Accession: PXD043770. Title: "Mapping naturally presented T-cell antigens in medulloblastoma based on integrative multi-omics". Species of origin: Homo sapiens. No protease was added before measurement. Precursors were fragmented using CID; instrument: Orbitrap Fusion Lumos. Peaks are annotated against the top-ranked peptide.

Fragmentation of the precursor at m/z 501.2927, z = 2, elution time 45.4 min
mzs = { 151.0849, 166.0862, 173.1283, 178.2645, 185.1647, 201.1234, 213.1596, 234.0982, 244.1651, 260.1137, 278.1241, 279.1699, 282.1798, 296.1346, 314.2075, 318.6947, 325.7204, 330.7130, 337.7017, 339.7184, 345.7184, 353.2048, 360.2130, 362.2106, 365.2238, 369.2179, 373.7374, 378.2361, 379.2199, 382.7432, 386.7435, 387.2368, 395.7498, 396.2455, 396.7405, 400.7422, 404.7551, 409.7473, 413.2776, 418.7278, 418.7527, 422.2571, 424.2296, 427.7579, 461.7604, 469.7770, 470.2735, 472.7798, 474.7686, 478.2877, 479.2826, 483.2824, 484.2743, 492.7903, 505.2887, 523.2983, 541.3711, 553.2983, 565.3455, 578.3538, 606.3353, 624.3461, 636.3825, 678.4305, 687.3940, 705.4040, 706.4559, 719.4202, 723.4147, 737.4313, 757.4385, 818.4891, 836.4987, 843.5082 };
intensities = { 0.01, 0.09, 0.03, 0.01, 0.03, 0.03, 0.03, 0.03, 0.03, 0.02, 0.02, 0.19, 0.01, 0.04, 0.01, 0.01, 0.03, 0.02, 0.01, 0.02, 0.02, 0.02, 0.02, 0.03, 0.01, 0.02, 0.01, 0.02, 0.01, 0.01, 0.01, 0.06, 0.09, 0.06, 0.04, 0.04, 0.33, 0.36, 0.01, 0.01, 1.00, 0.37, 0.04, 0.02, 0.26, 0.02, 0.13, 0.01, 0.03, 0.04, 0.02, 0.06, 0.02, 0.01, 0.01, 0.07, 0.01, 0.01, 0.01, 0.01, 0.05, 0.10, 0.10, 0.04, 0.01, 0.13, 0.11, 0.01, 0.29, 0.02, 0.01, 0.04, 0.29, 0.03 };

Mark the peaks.
y(1) (166.0862), internal VT-CO (173.1283), internal VL-CO (185.1647), internal VT (201.1234), internal VL (213.1596), b(3)-H2O (278.1241), y(2) (279.1699), b(3) (296.1346), internal TVL (314.2075), b(7)-H2O 2+ (353.2048), b(7) 2+ (362.2106), y(3) (378.2361), b(8)-H2O 2+ (409.7473), internal VTVL (413.2776), b(8) 2+ (418.7527), y(7) 2+ (422.2571), b(4) (424.2296), y(8) 2+ (472.7798), y(4) (479.2826), b(5)-H2O (505.2887), b(5) (523.2983), y(5) (578.3538), b(6)-H2O (606.3353), b(6) (624.3461), b(7)-H2O (705.4040), y(6) (706.4559), b(7) (723.4147), b(8)-H2O (818.4891), b(8) (836.4987), y(7) (843.5082)

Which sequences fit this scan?
1. GTHKVTVLF [almost certain]

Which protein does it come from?
Filamin-A (FLNA, P21333), residues 352 to 360.

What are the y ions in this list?
y1, y2, y3, y4, y5, y6, y7 and y8.

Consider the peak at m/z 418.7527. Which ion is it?
mz=418.7527; ion=b(8) 2+; description=the first 8 residues (GTHKVTVL), charge 2+